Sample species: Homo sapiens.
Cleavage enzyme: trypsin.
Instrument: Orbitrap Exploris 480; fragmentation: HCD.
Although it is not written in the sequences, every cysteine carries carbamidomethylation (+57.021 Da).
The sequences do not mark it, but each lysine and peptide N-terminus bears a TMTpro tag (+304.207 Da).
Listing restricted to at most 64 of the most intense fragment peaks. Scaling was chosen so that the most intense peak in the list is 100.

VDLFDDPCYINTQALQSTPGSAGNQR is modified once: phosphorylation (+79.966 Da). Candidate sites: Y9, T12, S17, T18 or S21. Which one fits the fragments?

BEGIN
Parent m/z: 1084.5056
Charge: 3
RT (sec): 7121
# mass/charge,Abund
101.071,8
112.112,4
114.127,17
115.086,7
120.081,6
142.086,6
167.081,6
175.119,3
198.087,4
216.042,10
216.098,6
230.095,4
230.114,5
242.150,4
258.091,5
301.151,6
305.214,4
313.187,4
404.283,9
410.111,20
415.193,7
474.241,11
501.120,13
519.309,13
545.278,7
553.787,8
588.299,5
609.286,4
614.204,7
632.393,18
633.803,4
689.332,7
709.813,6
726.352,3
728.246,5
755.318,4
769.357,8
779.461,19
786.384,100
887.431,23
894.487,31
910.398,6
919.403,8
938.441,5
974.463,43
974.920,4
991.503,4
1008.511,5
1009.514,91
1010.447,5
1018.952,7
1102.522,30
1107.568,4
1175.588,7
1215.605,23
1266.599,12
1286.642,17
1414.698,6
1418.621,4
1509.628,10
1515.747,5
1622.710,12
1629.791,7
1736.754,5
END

Y9 bears the modification, and the peptide is VDLFDDPCY(+79.97)INTQALQSTPGSAGNQR. On the basis of b(9) at 1509.628, b(10) at 1622.710 and y(16) at 1629.791, the site that fits is Y9, not T12. Compatible with y(10) at 974.463, y(11) at 1102.522 and y(12) at 1215.605: Y9. Not compatible: S17. y(9) at 887.431, y(10) at 974.463 and y(11) at 1102.522: consistent with Y9, not with T18.

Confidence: firm
Assigned peaks: 101.071 imm. Q; 120.081 imm. F; 175.119 y(1); 198.087 int. NT-H2O; 216.042 imm. Y(ph); 216.098 int. NT; 230.095 int. PC-CO; 230.114 int. TQ; 242.150 int. LQ; 258.091 int. PC; 301.151 int. TQA; 305.214 whole tag; 313.187 int. QAL; 404.283 b(1); 415.193 int. NTQA; 474.241 y(4); 501.120 int. PCY(+79.97); 519.309 b(2); 545.278 y(5); 614.204 int. PCY(+79.97)I; 632.393 b(3); 689.332 y(7); 728.246 int. PCY(+79.97)IN; 769.357 y(8)-NH3; 779.461 b(4); 786.384 y(8); 887.431 y(9); 894.487 b(5); 974.463 y(10); 991.503 b(6)-H2O; 1009.514 b(6); 1102.522 y(11); 1215.605 y(12); 1266.599 b(8); 1286.642 y(13); 1414.698 y(14); 1509.628 b(9); 1515.747 y(15); 1622.710 b(10); 1629.791 y(16); 1736.754 b(11)